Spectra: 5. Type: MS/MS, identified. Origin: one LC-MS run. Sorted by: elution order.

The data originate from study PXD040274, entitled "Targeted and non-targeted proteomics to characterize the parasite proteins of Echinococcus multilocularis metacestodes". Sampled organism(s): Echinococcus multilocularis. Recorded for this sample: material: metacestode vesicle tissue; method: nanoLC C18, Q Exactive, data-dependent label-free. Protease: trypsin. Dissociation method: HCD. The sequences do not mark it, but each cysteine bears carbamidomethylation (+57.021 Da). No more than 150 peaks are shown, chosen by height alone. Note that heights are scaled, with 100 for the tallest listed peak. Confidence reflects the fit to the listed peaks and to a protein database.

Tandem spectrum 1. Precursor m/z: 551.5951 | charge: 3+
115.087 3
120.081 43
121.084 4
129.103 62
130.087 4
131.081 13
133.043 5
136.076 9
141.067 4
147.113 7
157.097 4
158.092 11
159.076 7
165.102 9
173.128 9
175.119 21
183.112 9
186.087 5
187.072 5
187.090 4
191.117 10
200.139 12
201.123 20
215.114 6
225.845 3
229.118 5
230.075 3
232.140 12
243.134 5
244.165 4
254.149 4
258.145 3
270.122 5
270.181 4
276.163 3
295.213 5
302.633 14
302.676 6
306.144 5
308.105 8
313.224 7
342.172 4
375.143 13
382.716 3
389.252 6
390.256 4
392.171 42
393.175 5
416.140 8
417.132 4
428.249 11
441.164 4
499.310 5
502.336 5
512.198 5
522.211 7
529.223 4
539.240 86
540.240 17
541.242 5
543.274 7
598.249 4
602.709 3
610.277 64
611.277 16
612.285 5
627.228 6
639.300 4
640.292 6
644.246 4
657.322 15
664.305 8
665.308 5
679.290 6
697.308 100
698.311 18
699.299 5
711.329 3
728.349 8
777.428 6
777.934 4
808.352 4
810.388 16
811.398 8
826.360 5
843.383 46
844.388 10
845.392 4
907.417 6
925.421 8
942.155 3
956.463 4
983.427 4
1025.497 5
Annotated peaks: 175.119 (y1) | 232.140 (y2) | 392.171 (y3) | 539.240 (y4) | 270.122 (y4^2) | 610.277 (y5) | 697.308 (y6) | 810.388 (y7) | 925.421 (y8) | 200.139 (b2) | 313.224 (b3) | 428.249 (b4) | 543.274 (b5) | 657.322 (b6) | 728.349 (b7) | 843.383 (b8) | 956.463 (b9) | 711.329 (b13^2) | 158.092 (y1-NH3) | 215.114 (y2-NH3) | 375.143 (y3-NH3) | 522.211 (y4-NH3) | 679.290 (y6-H2O) | 907.417 (y8-H2O) | 183.112 (b2-NH3) | 295.213 (b3-H2O) | 639.300 (b6-H2O) | 640.292 (b6-NH3) | 826.360 (b8-NH3) | 1025.497 (b10-H2O) | 131.081 (internal SA-CO) | 141.067 (internal SA-H2O) | 159.076 (internal SA) | 173.128 (internal LS-CO) | 186.087 (internal NA) | 187.072 (internal AD) | 201.123 (internal LS) | 229.118 (internal LD) | 230.075 (internal DN) | 306.144 (internal SAF) | 308.105 (internal FC) | 416.140 (internal DDNA) | 120.081 (immonium F) | 133.043 (immonium C(cam)) | 121.084 (immonium F 13C) | 393.175 (y3 13C) | 540.240 (y4 13C) | 541.242 (y4 13C2) | 611.277 (y5 13C) | 612.285 (y5 13C2) | 698.311 (y6 13C) | 811.398 (y7 13C) | 844.388 (b8 13C) | 845.392 (b8 13C2)
What it could be:
  AKLDDNADLSAFCGR (confidence 98%)
Modifications: only the fixed ones
Formula: C68H109N21O25S
Error: +0.6 ppm
Backbone bonds with an ion: 13 of 14
Organism: Echinococcus multilocularis
Neutral mass: 1651.763 Da

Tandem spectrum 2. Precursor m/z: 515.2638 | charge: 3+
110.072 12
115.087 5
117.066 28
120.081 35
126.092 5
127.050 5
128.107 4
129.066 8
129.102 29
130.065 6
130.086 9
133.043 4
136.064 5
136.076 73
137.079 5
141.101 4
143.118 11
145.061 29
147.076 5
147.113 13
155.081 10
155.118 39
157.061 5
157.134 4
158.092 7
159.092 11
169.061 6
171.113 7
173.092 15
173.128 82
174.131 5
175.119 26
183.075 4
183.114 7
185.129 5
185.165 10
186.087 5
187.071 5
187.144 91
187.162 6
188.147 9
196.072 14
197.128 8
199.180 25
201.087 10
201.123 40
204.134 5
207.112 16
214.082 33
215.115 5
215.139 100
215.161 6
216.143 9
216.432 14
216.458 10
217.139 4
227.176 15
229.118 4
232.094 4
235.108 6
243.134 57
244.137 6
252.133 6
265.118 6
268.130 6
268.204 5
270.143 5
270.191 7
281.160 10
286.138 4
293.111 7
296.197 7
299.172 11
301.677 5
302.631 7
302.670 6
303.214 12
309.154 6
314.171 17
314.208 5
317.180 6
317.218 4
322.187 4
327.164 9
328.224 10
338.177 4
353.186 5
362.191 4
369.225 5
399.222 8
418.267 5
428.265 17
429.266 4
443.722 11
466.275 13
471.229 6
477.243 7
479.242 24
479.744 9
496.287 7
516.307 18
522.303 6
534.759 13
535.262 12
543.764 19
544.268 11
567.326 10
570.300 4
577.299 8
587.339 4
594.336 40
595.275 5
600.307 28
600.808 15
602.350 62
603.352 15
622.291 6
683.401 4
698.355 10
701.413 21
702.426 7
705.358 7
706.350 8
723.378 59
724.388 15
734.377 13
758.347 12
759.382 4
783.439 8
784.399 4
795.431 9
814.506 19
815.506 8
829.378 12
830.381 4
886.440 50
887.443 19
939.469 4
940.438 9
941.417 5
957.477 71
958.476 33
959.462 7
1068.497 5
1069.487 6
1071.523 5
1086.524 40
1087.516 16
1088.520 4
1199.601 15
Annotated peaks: 147.113 (y1) | 303.214 (y2) | 466.275 (y3) | 594.336 (y4) | 723.378 (y5) | 362.191 (y5^2) | 886.440 (y6) | 443.722 (y6^2) | 957.477 (y7) | 479.242 (y7^2) | 1086.524 (y8) | 543.764 (y8^2) | 1199.601 (y9) | 600.307 (y9^2) | 145.061 (b2) | 232.094 (b3) | 129.102 (y1-H2O) | 130.086 (y1-NH3) | 706.350 (y5-NH3) | 353.186 (y5-H2O^2) | 939.469 (y7-H2O) | 1069.487 (y8-NH3) | 534.759 (y8-H2O^2) | 127.050 (b2-H2O) | 214.082 (b3-H2O) | 327.164 (b4-H2O) | 117.066 (a2) | 296.197 (internal SIL-H2O) | 314.171 (internal LEA) | 314.208 (internal SIL) | 136.076 (immonium Y) | 137.079 (immonium Y 13C) | 479.744 (y7^2 13C) | 535.262 (y8-H2O^2 13C) | 544.268 (y8^2 13C) | 600.808 (y9^2 13C) | 887.443 (y6 13C) | 958.476 (y7 13C)
What it could be:
  GSSILEAYEQYRK (confidence 99%)
Modifications: none
Formula: C68H106N18O23
Error: +1.1 ppm
Backbone bonds with an ion: 11 of 12
Organism: Echinococcus multilocularis
Neutral mass: 1542.770 Da
Likely interfering peptide: TLIVPSTLGK, charge 2, m/z 514.82; its peaks: 204.134 (y2) | 215.139 (b2) | 317.218 (y3) | 328.224 (b3) | 418.267 (y4) | 602.350 (y6) | 701.413 (y7) | 814.506 (y8)

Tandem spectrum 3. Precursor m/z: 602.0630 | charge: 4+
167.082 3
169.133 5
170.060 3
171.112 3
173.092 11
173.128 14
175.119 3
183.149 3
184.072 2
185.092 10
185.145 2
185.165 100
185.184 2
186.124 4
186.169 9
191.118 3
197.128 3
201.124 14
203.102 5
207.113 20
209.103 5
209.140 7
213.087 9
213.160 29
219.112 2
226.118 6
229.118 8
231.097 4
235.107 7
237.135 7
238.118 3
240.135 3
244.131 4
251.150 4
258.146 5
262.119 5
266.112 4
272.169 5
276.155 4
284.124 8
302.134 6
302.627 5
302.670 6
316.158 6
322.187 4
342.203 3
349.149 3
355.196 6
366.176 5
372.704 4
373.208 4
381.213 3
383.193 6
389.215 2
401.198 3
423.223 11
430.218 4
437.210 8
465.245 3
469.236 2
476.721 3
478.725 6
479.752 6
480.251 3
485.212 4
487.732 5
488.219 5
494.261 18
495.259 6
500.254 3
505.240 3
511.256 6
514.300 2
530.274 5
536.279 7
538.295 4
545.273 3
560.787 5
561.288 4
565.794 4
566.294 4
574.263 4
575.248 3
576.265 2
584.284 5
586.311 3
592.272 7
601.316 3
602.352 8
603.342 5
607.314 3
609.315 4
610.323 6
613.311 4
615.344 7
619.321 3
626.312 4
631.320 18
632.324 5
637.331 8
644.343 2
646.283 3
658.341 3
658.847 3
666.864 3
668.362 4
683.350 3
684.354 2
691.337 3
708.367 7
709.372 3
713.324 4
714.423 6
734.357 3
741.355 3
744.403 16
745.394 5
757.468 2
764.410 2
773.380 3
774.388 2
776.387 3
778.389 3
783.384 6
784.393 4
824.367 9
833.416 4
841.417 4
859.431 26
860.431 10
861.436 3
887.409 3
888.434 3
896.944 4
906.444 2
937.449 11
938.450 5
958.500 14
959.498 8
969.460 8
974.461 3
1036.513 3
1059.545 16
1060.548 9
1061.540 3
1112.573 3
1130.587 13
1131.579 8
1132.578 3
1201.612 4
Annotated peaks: 276.155 (y2) | 423.223 (y3) | 494.261 (y4) | 631.320 (y5) | 316.158 (y5^2) | 744.403 (y6) | 372.704 (y6^2) | 859.431 (y7) | 430.218 (y7^2) | 958.500 (y8) | 479.752 (y8^2) | 1059.545 (y9) | 530.274 (y9^2) | 1130.587 (y10) | 565.794 (y10^2) | 1201.612 (y11) | 896.944 (y16^2) | 213.160 (b2) | 342.203 (b3) | 258.146 (y2-H2O) | 613.311 (y5-H2O) | 841.417 (y7-H2O) | 1112.573 (y10-H2O) | 888.434 (y16-NH3^2) | 185.165 (a2) | 171.112 (internal AV) | 173.092 (internal TA) | 173.128 (internal TV-CO) | 191.118 (internal AF-CO) | 201.124 (internal TV) | 203.102 (internal ET-CO) | 209.103 (internal HA) | 213.087 (internal ET-H2O) | 219.112 (internal AF) | 229.118 (internal VE) | 231.097 (internal ET) | 244.131 (internal KD) | 251.150 (internal LH) | 262.119 (internal FN) | 284.124 (internal ETA-H2O) | 302.134 (internal ETA) | 322.187 (internal LHA) | 349.149 (internal FNS) | 366.176 (internal DLH) | 465.245 (internal VDLH) | 485.212 (internal HAFE) | 505.240 (internal KDFN) | 186.169 (a2 13C) | 373.208 (y6^2 13C) | 480.251 (y8^2 13C) | 566.294 (y10^2 13C) | 632.324 (y5 13C) | 860.431 (y7 13C) | 861.436 (y7 13C2) | 959.498 (y8 13C) | 1060.548 (y9 13C)
What it could be:
  LVETAVKDFNSAATVDLHAFEK (confidence 99%)
Modifications: none
Formula: C108H169N27O35
Error: -1.9 ppm
Backbone bonds with an ion: 13 of 21
Organism: Echinococcus multilocularis
Neutral mass: 2404.223 Da

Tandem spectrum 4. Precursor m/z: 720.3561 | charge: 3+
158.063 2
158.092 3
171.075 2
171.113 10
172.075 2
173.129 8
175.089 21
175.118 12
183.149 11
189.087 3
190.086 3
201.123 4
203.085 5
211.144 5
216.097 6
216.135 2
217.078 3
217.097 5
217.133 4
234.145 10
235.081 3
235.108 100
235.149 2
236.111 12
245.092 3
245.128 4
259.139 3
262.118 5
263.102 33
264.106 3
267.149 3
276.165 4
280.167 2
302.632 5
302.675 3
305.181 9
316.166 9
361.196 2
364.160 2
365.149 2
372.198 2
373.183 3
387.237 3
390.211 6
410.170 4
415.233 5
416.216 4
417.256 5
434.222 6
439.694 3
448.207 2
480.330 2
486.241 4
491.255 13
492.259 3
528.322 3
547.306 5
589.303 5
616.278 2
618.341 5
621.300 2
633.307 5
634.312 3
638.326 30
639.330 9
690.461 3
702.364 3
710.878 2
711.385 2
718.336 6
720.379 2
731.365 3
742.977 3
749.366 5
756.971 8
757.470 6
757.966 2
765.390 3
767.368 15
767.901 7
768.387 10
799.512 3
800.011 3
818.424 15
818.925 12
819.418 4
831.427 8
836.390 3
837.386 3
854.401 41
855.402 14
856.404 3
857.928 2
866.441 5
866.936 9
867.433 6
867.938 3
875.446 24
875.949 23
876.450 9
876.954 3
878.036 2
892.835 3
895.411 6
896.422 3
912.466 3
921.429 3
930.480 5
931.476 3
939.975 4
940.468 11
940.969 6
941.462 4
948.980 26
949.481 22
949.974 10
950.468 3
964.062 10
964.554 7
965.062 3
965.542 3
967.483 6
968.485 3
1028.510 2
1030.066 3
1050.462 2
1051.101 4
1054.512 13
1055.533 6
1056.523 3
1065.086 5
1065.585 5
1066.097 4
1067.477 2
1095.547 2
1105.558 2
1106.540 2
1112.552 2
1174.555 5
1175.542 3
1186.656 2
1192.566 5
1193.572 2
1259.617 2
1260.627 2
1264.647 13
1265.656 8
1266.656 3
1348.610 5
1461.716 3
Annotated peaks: 175.118 (y1) | 276.165 (y2) | 390.211 (y3) | 491.255 (y4) | 638.326 (y5) | 767.368 (y6) | 854.401 (y7) | 967.483 (y8) | 1054.512 (y9) | 1264.647 (y11) | 710.878 (y12^2) | 767.901 (y13^2) | 818.424 (y14^2) | 875.446 (y15^2) | 948.980 (y16^2) | 263.102 (b2) | 410.170 (b3) | 895.411 (b7) | 448.207 (b7^2) | 1192.566 (b10) | 158.092 (y1-NH3) | 259.139 (y2-NH3) | 372.198 (y3-H2O) | 373.183 (y3-NH3) | 621.300 (y5-NH3) | 836.390 (y7-H2O) | 702.364 (y12-NH3^2) | 866.441 (y15-H2O^2) | 866.936 (y15-NH3^2) | 939.975 (y16-H2O^2) | 940.468 (y16-NH3^2) | 245.092 (b2-H2O) | 439.694 (b7-NH3^2) | 1174.555 (b10-H2O) | 1175.542 (b10-NH3) | 235.108 (a2) | 173.129 (internal IS-CO) | 183.149 (internal PI-CO) | 201.123 (internal IS) | 211.144 (internal PI) | 216.097 (internal NT) | 262.118 (internal FN) | 486.241 (internal NTNR) | 236.111 (a2 13C) | 264.106 (b2 13C) | 492.259 (y4 13C) | 639.330 (y5 13C) | 711.385 (y12^2 13C) | 818.925 (y14^2 13C) | 837.386 (y7-H2O 13C) | 855.402 (y7 13C) | 856.404 (y7 13C2) | 867.433 (y15-NH3^2 13C) | 867.938 (y15-NH3^2 13C2) | 875.949 (y15^2 13C) | 876.450 (y15^2 13C2) | 876.954 (y15^2 13C3) | 896.422 (b7 13C) | 940.969 (y16-NH3^2 13C) | 949.481 (y16^2 13C) | 968.485 (y8 13C) | 1193.572 (b10 13C) | 1265.656 (y11 13C) | 1266.656 (y11 13C2)
What it could be:
  DFFNTNRPISISEFTNTR (confidence 99%)
Modifications: none
Formula: C95H143N27O31
Error: +1.0 ppm
Backbone bonds with an ion: 15 of 17
Organism: Echinococcus multilocularis
Neutral mass: 2158.046 Da

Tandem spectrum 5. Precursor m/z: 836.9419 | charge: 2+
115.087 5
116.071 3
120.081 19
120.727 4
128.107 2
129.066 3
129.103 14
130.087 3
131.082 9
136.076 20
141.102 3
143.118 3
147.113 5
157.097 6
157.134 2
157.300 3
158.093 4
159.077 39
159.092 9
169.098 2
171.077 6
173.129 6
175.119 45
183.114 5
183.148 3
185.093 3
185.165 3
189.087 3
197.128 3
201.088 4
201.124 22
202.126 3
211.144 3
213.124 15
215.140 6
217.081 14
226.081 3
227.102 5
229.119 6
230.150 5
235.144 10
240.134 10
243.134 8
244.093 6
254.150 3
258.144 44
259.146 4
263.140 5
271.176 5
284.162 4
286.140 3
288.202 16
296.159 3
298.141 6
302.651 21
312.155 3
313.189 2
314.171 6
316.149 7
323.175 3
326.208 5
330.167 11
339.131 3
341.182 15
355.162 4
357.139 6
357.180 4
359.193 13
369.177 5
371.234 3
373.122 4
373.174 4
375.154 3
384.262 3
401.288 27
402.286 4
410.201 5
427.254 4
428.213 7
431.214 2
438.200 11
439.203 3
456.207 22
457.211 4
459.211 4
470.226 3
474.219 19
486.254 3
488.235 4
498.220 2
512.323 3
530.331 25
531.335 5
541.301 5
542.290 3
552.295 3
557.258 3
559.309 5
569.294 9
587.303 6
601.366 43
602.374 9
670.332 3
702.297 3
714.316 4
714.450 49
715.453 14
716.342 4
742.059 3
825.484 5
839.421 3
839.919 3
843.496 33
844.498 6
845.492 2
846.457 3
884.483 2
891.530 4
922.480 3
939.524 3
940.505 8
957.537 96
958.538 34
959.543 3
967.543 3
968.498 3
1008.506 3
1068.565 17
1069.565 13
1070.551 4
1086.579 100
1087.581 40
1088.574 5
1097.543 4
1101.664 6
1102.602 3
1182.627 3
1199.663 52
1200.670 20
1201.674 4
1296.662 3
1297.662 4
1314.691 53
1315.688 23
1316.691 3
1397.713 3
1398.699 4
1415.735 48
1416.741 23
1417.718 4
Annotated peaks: 175.119 (y1) | 288.202 (y2) | 401.288 (y3) | 530.331 (y4) | 601.366 (y5) | 714.450 (y6) | 843.496 (y7) | 957.537 (y8) | 1086.579 (y9) | 1199.663 (y10) | 1314.691 (y11) | 1415.735 (y12) | 159.077 (b2) | 258.144 (b3) | 359.193 (b4) | 474.219 (b5) | 587.303 (b6) | 716.342 (b7) | 158.093 (y1-NH3) | 271.176 (y2-NH3) | 384.262 (y3-NH3) | 512.323 (y4-H2O) | 825.484 (y7-H2O) | 939.524 (y8-H2O) | 940.505 (y8-NH3) | 1068.565 (y9-H2O) | 1182.627 (y10-NH3) | 1297.662 (y11-NH3) | 1398.699 (y12-NH3) | 240.134 (b3-H2O) | 341.182 (b4-H2O) | 456.207 (b5-H2O) | 569.294 (b6-H2O) | 131.082 (a2) | 230.150 (a3) | 559.309 (a6) | 129.103 (internal GV-CO) | 157.097 (internal GV) | 173.129 (internal VT-CO) | 183.114 (internal VT-H2O) | 189.087 (internal TD-CO) | 201.088 (internal AE) | 201.124 (internal VT) | 215.140 (internal LE-CO) | 217.081 (internal TD) | 226.081 (internal EN-H2O) | 229.119 (internal DL) | 243.134 (internal LE) | 244.093 (internal EN) | 296.159 (internal ELA-H2O) | 298.141 (internal VTD-H2O) | 312.155 (internal TDL-H2O) | 314.171 (internal ELA) | 316.149 (internal VTD) | 330.167 (internal TDL) | 373.174 (internal GVTD) | 427.254 (internal LAEL) | 428.213 (internal NELA) | 459.211 (internal TDLE) | 202.126 (internal VT 13C) | 259.146 (b3 13C) | 457.211 (b5-H2O 13C) | 531.335 (y4 13C) | 602.374 (y5 13C) | 715.453 (y6 13C) | 844.498 (y7 13C) | 958.538 (y8 13C) | 959.543 (y8 13C2) | 1069.565 (y9-H2O 13C) | 1087.581 (y9 13C) | 1200.670 (y10 13C) | 1201.674 (y10 13C2) | 1315.688 (y11 13C) | 1316.691 (y11 13C2) | 1416.741 (y12 13C)
What it could be:
  TGVTDLENELAELIR (confidence 99%)
Modifications: none
Formula: C71H121N19O27
Error: +0.8 ppm
Backbone bonds with an ion: 13 of 14
Organism: Echinococcus multilocularis
Neutral mass: 1671.869 Da